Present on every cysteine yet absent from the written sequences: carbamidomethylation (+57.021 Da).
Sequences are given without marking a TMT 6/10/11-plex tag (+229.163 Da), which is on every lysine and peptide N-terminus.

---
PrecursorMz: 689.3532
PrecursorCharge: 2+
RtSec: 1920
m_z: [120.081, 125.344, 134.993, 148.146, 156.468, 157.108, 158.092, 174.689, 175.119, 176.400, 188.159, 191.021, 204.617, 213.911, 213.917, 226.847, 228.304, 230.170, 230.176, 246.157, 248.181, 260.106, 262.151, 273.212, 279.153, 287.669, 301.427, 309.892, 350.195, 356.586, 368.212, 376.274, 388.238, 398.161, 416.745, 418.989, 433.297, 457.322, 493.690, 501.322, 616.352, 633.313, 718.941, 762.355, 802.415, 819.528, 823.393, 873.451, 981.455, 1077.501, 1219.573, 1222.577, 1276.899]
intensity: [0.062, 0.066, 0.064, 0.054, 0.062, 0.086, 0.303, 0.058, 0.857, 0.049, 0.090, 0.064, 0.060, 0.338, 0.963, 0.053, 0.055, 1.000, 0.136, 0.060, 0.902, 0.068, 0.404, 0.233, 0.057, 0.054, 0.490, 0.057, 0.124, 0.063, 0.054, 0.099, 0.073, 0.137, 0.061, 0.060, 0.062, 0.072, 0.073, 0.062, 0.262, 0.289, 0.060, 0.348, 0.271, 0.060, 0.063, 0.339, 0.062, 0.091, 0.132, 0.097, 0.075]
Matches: {"ASLDEGAMAGAR": "99%"}
Modifications: only the fixed ones | Chemical formula: C53[13C]4H97N16[15N]O20S | Share of listed intensity explained: 44% | Backbone bonds with an ion: 9 of 11 | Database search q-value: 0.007 | Source protein: IQ motif and SEC7 domain-containing protein 2 (Iqsec2, Q5DU25) | Specificity: one end was not made by the enzyme | Order not fixed by the main ion series: M8-G10
Fragment matches: 157.108: y(1)-H2O | 158.092: y(1)-NH3 | 175.119: y(1) | 230.170: tag ion | 246.157: y(2) | 260.106: internal-GAM | 273.212: a(1) | 388.238: b(2) | 501.322: b(3) | 616.352: b(4) | 633.313: y(7) | 762.355: y(8) | 802.415: b(6) | 873.451: b(7) | 1077.501: y(11)

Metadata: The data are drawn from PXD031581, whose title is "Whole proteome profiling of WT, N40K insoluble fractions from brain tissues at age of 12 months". Derived from Mus musculus. Enzyme used for proteolysis: trypsin. Which instrument and fragmentation? Q Exactive HF and HCD.